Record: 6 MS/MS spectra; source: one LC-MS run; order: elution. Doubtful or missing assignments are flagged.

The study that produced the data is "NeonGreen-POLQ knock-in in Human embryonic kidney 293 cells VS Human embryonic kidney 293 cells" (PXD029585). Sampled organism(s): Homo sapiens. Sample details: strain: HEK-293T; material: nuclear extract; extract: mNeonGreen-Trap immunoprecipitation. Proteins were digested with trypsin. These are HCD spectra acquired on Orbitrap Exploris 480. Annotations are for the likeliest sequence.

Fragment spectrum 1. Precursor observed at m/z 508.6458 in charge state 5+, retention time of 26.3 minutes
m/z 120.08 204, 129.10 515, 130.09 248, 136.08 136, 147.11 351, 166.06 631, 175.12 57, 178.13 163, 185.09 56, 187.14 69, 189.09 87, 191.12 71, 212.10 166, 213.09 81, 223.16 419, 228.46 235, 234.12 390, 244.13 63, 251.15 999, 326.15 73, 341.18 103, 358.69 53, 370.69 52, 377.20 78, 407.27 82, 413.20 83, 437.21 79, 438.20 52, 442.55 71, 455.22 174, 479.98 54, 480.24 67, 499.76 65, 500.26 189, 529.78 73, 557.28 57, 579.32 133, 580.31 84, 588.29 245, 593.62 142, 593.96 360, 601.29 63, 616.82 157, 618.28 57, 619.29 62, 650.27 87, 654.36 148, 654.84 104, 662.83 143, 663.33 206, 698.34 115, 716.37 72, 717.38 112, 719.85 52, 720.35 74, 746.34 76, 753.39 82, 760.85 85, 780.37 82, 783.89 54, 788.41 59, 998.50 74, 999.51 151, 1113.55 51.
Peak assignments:
| m/z | ion |
|---|---|
| 175.12 | y1 |
| 753.39 | y7 |
| 377.20 | y7(2+) |
| 619.29 | y11(2+) |
| 413.20 | y11(3+) |
| 746.34 | b7 |
| 189.09 | a2 |
First choice: SESQASRKEEGLPEEEPSHVTGR (60%)

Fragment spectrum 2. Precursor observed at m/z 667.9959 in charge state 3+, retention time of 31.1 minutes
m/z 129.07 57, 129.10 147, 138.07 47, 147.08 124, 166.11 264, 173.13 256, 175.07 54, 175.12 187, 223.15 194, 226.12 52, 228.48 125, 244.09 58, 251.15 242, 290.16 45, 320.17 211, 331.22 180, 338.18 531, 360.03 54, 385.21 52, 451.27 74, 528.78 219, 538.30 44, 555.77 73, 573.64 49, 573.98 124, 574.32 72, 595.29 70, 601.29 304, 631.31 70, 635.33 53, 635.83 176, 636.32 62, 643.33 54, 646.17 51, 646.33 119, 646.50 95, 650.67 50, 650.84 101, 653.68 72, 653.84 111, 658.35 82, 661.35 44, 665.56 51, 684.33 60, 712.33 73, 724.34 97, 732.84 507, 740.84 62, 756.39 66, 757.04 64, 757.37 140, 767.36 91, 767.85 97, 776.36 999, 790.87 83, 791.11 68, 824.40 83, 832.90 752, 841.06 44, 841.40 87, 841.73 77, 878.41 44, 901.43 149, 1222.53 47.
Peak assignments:
| m/z | ion |
|---|---|
| 175.12 | y1 |
| 331.22 | y2 |
| 166.11 | y2(2+) |
| 824.40 | y6 |
| 555.77 | y9(2+) |
| 732.84 | y12(2+) |
| 776.36 | y13(2+) |
| 832.90 | y14(2+) |
| 901.43 | y15(2+) |
| 601.29 | y15(3+) |
| 338.18 | b3 |
| 451.27 | b4 |
| 538.30 | b5 |
| 878.41 | y7-NH3 |
| 724.34 | y12-NH3(2+) |
| 767.36 | y13-H2O(2+) |
| 767.85 | y13-NH3(2+) |
| 320.17 | b3-H2O |
| 173.13 | a2 |
| 223.15 | internal LH-CO |
| 226.12 | internal PQ |
| 244.09 | internal QD |
| 251.15 | internal LH |
First choice: SLHLSPQEQSASYQDRR (99%)
Elemental formula: C83H132N28O30; Theoretical neutral mass: 2000.9664 Da; Bond coverage: 8 of 16; Protein match: Kinetochore-associated protein DSN1 homolog (DSN1, Q9H410); Position in protein: 77-93; Protein's organism: Homo sapiens

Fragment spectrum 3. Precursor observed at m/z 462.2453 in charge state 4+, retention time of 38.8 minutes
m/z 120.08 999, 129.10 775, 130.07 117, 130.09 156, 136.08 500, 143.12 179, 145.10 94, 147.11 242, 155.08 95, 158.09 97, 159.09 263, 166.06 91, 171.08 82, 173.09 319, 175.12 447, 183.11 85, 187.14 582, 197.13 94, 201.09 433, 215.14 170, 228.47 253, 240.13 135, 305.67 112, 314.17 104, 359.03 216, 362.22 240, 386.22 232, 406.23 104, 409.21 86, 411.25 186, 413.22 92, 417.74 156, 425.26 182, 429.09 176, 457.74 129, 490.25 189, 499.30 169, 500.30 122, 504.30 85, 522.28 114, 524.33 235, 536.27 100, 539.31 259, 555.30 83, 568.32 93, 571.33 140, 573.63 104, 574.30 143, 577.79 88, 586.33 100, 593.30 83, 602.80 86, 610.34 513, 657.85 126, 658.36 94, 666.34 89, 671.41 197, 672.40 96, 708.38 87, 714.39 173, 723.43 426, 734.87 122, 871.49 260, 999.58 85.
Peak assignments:
| m/z | ion |
|---|---|
| 147.11 | y1 |
| 871.49 | y7 |
| 999.58 | y8 |
| 500.30 | y8(2+) |
| 657.85 | y10(2+) |
| 708.38 | y11(2+) |
| 215.14 | b2 |
| 129.10 | y1-H2O |
| 130.09 | y1-NH3 |
| 197.13 | b2-H2O |
| 187.14 | a2 |
| 457.74 | precursor-H2O(4+) |
| 159.09 | immonium W |
First choice: TLESTWEKPQELKEK (90%)
Elemental formula: C82H132N20O28; Theoretical neutral mass: 1844.9520 Da; Bond coverage: 6 of 14; Protein match: Transcription elongation regulator 1 (TCERG1, O14776); Position in protein: 452-466; Protein's organism: Homo sapiens

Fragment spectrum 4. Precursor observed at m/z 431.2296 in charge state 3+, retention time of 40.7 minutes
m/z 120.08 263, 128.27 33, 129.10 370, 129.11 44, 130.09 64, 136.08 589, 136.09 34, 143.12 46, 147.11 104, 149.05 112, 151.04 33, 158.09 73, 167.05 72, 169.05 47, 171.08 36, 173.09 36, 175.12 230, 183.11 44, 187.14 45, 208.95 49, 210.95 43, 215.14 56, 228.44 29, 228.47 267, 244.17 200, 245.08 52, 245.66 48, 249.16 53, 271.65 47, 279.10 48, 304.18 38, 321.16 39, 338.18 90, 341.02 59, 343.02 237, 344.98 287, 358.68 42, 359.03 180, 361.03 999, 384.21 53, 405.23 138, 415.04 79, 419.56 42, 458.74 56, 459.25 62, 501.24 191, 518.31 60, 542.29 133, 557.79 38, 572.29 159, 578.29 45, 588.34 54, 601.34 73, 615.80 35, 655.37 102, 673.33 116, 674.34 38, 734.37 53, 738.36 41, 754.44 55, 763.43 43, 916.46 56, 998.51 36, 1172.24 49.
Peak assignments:
| m/z | ion |
|---|---|
| 175.12 | y1 |
| 338.18 | y2 |
| 501.24 | y3 |
| 572.29 | y4 |
| 673.33 | y5 |
| 304.18 | b2 |
| 405.23 | b3 |
| 518.31 | b4 |
| 158.09 | y1-NH3 |
| 321.16 | y2-NH3 |
| 601.34 | b5-H2O |
| 120.08 | immonium F |
| 129.11 | immonium R |
| 136.08 | immonium Y |
First choice: FRTITTAYYR (98%)
Elemental formula: C60H90N16O16; Theoretical neutral mass: 1290.6721 Da; Bond coverage: 8 of 9

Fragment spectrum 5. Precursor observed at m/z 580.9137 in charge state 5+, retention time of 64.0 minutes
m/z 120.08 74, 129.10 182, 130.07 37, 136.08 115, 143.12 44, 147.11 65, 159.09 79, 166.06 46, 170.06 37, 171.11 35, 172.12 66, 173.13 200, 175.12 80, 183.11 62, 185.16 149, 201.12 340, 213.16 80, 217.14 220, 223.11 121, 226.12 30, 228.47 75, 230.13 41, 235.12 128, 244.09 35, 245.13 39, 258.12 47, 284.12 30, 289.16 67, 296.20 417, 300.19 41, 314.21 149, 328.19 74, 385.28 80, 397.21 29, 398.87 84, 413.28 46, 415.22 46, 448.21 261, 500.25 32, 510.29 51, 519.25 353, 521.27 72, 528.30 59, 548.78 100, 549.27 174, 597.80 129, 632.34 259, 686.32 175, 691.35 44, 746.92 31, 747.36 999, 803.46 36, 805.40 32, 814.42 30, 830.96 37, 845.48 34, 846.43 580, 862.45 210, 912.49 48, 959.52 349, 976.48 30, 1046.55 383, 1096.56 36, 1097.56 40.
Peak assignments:
| m/z | ion |
|---|---|
| 175.12 | y1 |
| 289.16 | y2 |
| 686.32 | y6 |
| 814.42 | y7 |
| 549.27 | y10(2+) |
| 597.80 | y11(2+) |
| 398.87 | y11(3+) |
| 258.12 | b2 |
| 746.92 | b13(2+) |
| 803.46 | b14(2+) |
| 845.48 | b15-NH3(2+) |
| 230.13 | a2 |
| 159.09 | immonium W |
First choice: WAVGIKDPQIRDLLTPPADKPGQDNR (90%)
Elemental formula: C128H206N38O39; Theoretical neutral mass: 2899.5304 Da; Bond coverage: 9 of 25; Protein match: Lysine-specific demethylase 2A (KDM2A, Q9Y2K7); Position in protein: 1010-1035; Protein's organism: Homo sapiens

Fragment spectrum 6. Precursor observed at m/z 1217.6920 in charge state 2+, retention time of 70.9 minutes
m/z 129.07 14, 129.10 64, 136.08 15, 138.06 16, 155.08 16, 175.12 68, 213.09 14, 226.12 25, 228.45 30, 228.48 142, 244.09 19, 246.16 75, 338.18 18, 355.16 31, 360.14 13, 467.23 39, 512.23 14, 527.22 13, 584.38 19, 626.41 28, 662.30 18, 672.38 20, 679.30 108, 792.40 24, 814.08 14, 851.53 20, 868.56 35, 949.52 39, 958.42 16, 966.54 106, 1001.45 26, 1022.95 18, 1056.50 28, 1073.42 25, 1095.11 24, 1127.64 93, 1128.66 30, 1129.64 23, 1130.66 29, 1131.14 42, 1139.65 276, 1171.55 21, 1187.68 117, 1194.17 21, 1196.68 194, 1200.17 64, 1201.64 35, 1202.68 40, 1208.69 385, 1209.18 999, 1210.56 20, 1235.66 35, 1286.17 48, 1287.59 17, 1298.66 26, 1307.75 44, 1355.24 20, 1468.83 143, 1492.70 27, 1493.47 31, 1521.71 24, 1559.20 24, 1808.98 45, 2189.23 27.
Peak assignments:
| m/z | ion |
|---|---|
| 175.12 | y1 |
| 246.16 | y2 |
| 672.38 | y6 |
| 1127.64 | y11 |
| 1468.83 | y14 |
| 1808.98 | y17 |
| 1139.65 | y21(2+) |
| 626.41 | b5 |
| 851.53 | b7 |
| 966.54 | b8 |
| 1307.75 | b11 |
| 2189.23 | b20 |
| 1095.11 | b20(2+) |
| 1130.66 | b21(2+) |
| 1131.14 | y21-NH3(2+) |
| 949.52 | b8-NH3 |
| 1208.69 | precursor-H2O(2+) |
| 1209.18 | precursor-NH3(2+) |
| 226.12 | internal PQ |
| 244.09 | internal QD |
First choice: RLLSRPQDVLEGVVLSPSLEAR (90%)
Elemental formula: C106H184N32O33; Theoretical neutral mass: 2433.3704 Da; Bond coverage: 8 of 21